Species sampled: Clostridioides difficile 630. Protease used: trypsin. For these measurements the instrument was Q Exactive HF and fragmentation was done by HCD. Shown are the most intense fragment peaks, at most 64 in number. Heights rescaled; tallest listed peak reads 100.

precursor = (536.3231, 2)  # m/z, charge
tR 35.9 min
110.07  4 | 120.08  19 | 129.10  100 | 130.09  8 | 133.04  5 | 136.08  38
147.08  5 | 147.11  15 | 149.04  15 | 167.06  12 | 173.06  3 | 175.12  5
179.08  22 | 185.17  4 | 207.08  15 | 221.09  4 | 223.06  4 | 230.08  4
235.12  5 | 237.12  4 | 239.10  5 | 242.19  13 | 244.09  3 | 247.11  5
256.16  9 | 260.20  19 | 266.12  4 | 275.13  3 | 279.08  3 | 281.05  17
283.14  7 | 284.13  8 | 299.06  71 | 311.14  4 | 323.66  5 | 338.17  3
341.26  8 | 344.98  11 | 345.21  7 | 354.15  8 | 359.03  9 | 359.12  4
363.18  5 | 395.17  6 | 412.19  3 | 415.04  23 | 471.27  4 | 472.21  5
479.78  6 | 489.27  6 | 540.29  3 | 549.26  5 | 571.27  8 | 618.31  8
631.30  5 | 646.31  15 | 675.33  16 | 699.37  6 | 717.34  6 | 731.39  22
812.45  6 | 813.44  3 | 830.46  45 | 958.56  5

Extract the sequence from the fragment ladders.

The neutral mass of the precursor (m/z 536.3231, 2+) is 1070.632 Da.

y ions, from the C-terminus, starting at water plus a proton (19.018):
y1 147.11: +128.09 = K
y2 260.20: +113.09 = L/I
y4 489.27: +229.07 = possibly D + N (order not shown)
y5 618.31: +129.04 = E
y6 731.39: +113.08 = L/I
y7 830.46: +99.07 = V
y8 958.56: +128.10 = K
From the last y ion to the intact peptide (MH+): 113.08 = L/I

b ions, from the N-terminus, starting at a proton (1.007):
b2 242.19: +241.18 = possibly K + L/I (order not shown)
b3 341.26: +99.07 = V
b 812.45: +471.19 = residues not identified by this step
The gap from the last b ion to the whole peptide (MH+, less water) is 241.18, which corresponds to possibly K + L/I (order not shown)

Reading, N- to C-terminus: LKVLE[229.07 Da]LK (unresolved stretches are given as masses). L is written for L/I.

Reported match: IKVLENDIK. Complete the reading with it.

ND weighs 229.070, for the gap of 229.07.
Calculated mass 1070.634 Da; observed 1070.632 Da.

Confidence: almost certain
Peak labels: y(1)-18 = 129.10, y(1)-17 = 130.09, y(1) = 147.11, b(2) = 242.19, y(2) = 260.20, b(3) = 341.26, END internal = 359.12, y(8)-17^2 = 471.27, LEND internal = 472.21, y(8)^2 = 479.78, y(4) = 489.27, y(5) = 618.31, y(6) = 731.39, b(7) = 812.45, y(7)-17 = 813.44, y(7) = 830.46, y(8) = 958.56